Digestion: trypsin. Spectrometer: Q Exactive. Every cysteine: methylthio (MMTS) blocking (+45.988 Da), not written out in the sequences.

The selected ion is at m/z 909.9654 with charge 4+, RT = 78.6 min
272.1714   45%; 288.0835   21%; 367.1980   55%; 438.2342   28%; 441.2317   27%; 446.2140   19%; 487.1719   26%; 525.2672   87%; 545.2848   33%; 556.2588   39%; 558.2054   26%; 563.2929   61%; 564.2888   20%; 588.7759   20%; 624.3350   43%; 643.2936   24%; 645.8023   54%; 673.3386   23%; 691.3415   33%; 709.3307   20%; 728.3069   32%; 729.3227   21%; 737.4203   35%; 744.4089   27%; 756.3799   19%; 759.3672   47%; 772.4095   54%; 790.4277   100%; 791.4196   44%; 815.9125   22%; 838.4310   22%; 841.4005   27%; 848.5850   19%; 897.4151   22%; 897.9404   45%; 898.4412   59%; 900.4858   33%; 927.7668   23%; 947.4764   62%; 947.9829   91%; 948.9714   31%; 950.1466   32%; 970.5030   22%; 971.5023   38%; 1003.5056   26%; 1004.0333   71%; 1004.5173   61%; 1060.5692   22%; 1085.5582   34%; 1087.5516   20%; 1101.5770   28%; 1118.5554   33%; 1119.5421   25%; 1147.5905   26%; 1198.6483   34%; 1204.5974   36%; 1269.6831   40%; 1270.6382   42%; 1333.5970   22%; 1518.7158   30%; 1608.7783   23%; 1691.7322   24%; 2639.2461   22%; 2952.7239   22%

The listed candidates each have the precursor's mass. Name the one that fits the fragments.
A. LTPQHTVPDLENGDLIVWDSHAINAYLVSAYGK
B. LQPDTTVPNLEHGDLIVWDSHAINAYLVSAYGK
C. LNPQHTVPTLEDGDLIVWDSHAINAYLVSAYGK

Answer C: LNPQHTVPTLEDGDLIVWDSHAINAYLVSAYGK. Matches among the b and y ions: 18 for A, 18 for B and 20 for C.

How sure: 99%
Interpreted peaks: DGD internal = 288.0835, y3 = 367.1980, y4 = 438.2342, PTLE internal = 441.2317, y5 = 525.2672, PTLED internal = 556.2588, PQHTV internal = 563.2929, y6 = 624.3350, b12(2+) = 673.3386, b6 = 691.3415, y7 = 737.4203, b14(2+) = 759.3672, b7-H2O = 772.4095, b7 = 790.4277, b15(2+) = 815.9125, y16(2+) = 897.9404, y16(2+) 13C = 898.4412, y8 = 900.4858, y17(2+) = 947.4764, y17(2+) 13C = 947.9829, b9-H2O = 970.5030, y9 = 971.5023, y18(2+) = 1004.0333, y19(2+) = 1060.5692, y10 = 1085.5582, y11 = 1198.6483, y12 = 1269.6831, y15 = 1608.7783